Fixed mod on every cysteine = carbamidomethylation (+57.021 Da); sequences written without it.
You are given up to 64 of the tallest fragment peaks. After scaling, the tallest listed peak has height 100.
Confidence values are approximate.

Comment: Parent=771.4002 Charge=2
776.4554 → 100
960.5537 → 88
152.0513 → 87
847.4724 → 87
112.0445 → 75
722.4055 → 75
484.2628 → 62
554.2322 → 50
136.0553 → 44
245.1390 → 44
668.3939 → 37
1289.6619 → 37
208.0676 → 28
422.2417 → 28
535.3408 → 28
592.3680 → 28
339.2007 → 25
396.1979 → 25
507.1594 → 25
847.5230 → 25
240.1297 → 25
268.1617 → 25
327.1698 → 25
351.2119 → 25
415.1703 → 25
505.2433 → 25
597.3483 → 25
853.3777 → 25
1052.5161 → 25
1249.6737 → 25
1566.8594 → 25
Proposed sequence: MIS[Phospho]GILASPGIAFGK
Certainty: high
Formula: C67H113N16O21PS
Error: +8.7 ppm
Source protein: Phosphoenolpyruvate-protein phosphotransferase (ptsI, P08839)
Protein positions: 1-15
Neutral mass: 1540.786 Da
Order not fixed by the main ion series: M1-I5, A7-S8, P9-I11, A12-K15
Labelled peaks: int PGIA (339.2007) | y4+ (422.2417) | b5-H3PO4+ (484.2628) | b6-H3PO4+ (597.3483) | parent-H3PO4++ (722.4055) | y9+ (847.4724) | b8+ (853.3777) | y10+ (960.5537)

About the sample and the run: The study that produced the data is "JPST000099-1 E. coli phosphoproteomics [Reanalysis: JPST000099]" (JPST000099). The sample under study is from Escherichia coli. Sample conditions: extract: phosphopeptide enrichment. Protein digestion was performed with trypsin. Note that the instrument was TripleTOF 5600.